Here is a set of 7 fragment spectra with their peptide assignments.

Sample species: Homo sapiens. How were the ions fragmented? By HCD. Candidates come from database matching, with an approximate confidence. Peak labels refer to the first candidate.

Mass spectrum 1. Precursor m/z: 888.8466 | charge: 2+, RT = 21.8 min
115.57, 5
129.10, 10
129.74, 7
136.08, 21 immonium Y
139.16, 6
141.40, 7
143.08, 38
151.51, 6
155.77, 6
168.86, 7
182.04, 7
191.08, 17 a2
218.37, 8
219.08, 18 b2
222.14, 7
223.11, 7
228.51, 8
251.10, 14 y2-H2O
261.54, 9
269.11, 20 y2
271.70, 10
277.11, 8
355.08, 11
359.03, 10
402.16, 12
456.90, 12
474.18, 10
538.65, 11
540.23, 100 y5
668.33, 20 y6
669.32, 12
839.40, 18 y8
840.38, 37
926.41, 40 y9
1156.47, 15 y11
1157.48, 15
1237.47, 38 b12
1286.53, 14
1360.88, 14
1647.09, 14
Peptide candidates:
- SMGSQ(deam)EDDSGNKPSSYS (confidence 90%)
Modified residues: deamidation on Q5
Theoretical neutral mass: 1775.6792 Da
Share of listed intensity explained: 50%
Bonds covered: 7 of 16
Taxon: Homo sapiens
Stretches of unproven order: S1-M2, G3-E6, G10-N11, P13-S15, Y16-S17

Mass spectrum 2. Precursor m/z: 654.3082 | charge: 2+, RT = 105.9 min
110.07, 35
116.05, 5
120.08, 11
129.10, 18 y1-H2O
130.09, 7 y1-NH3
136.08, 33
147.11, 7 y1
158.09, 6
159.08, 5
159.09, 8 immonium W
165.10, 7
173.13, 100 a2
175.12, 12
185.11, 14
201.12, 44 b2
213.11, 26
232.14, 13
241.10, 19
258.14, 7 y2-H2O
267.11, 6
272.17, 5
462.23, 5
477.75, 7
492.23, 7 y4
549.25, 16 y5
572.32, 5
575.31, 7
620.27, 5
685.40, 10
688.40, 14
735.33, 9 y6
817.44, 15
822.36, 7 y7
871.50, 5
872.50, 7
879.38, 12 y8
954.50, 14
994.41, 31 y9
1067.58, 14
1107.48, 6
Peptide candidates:
- SLLN(deam)GSWGSEEK (confidence 99%)
Modified residues: deamidation on N4
Theoretical neutral mass: 1306.6041 Da
Share of listed intensity explained: 47%
Bonds covered: 8 of 11
Taxon: Homo sapiens
Stretches of unproven order: S1-L2, S9-E11

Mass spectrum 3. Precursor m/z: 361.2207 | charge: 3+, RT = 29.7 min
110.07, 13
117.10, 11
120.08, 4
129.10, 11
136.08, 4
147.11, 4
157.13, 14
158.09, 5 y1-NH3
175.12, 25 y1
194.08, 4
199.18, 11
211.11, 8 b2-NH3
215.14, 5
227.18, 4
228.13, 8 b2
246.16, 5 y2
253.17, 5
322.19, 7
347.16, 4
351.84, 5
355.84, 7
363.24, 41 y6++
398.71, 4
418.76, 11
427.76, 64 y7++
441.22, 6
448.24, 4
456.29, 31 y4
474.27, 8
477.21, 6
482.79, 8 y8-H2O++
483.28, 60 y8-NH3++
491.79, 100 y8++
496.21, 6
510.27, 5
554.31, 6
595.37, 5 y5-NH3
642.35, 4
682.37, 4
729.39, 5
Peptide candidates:
- VQELRPIAR (confidence 99%)
Modified residues: none
Theoretical neutral mass: 1080.6404 Da
Share of listed intensity explained: 66%
Bonds covered: 6 of 8
Taxon: Homo sapiens
Stretches of unproven order: L4-R5, P6-I7

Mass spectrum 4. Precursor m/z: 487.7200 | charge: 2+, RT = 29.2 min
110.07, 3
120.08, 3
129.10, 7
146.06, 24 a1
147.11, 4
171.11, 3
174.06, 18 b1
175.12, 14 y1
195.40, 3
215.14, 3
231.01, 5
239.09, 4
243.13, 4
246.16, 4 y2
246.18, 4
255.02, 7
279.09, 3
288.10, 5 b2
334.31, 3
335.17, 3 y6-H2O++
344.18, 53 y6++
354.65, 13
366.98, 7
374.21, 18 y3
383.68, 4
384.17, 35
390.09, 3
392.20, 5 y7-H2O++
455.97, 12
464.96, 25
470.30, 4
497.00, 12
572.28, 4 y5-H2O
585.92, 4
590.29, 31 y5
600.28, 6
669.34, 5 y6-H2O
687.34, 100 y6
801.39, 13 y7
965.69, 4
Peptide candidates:
- (ac)-MNPTDQAR (confidence 90%)
Modified residues: acetylation on the N-terminus
Theoretical neutral mass: 973.4287 Da
Share of listed intensity explained: 62%
Bonds covered: 6 of 7
Taxon: Homo sapiens
Stretches of unproven order: T4-D5

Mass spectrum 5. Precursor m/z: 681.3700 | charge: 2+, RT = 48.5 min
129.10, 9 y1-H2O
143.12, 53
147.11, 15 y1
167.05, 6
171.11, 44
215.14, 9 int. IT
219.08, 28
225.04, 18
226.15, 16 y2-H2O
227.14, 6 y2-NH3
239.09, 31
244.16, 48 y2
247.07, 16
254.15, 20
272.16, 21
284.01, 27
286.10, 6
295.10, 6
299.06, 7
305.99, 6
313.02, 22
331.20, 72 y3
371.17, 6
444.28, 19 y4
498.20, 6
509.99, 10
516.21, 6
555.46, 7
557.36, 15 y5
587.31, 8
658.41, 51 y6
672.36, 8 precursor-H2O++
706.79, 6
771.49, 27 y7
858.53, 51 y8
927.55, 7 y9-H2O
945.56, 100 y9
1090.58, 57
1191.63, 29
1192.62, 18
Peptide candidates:
- (ac)-LTC(cam)SSITILSPK (confidence 99%)
Modified residues: acetylation on the N-terminus and carbamidomethylation on C3
Theoretical neutral mass: 1360.7272 Da
Share of listed intensity explained: 50%
Bonds covered: 9 of 11
Taxon: Homo sapiens
Stretches of unproven order: L1-C3

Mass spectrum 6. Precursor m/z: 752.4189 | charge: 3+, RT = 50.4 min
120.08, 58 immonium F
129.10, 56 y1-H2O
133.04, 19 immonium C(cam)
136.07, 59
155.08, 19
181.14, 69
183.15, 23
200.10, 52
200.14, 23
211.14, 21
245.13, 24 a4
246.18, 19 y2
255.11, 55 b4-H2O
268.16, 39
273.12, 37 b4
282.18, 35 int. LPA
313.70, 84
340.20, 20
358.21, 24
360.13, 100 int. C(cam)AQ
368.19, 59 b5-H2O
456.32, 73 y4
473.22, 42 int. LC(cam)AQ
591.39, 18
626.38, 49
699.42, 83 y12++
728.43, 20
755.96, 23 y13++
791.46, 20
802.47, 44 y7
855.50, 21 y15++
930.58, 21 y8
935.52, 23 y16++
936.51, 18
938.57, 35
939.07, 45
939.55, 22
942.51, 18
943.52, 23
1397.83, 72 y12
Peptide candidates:
- GGGTLC(cam)AQLPALWKAFQPLVK (confidence 90%)
Modified residues: carbamidomethylation on C6
Theoretical neutral mass: 2254.2296 Da
Share of listed intensity explained: 55%
Bonds covered: 9 of 20
Taxon: Homo sapiens
Stretches of unproven order: G1-T4, A7-Q8, P10-W13, A15-Q17, P18-L19, V20-K21

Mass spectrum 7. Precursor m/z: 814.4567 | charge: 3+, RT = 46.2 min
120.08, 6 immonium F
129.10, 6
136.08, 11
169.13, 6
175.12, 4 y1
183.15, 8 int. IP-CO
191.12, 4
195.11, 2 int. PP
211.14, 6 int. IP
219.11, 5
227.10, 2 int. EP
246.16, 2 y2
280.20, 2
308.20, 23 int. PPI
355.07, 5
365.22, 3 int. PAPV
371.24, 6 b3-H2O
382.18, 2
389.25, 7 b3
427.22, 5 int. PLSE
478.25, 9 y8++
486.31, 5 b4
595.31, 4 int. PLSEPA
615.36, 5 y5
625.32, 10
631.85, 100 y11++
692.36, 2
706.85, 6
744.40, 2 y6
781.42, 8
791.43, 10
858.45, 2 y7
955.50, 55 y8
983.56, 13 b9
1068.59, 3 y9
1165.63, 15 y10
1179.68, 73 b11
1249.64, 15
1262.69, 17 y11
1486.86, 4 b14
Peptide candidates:
- KFIPLSEPAPVPPIPNEQQLAR (confidence 99%)
Modified residues: none
Theoretical neutral mass: 2440.3478 Da
Share of listed intensity explained: 81%
Bonds covered: 12 of 21
Taxon: Homo sapiens
Stretches of unproven order: K1-I3, L5-A9, P10-V11, Q18-L20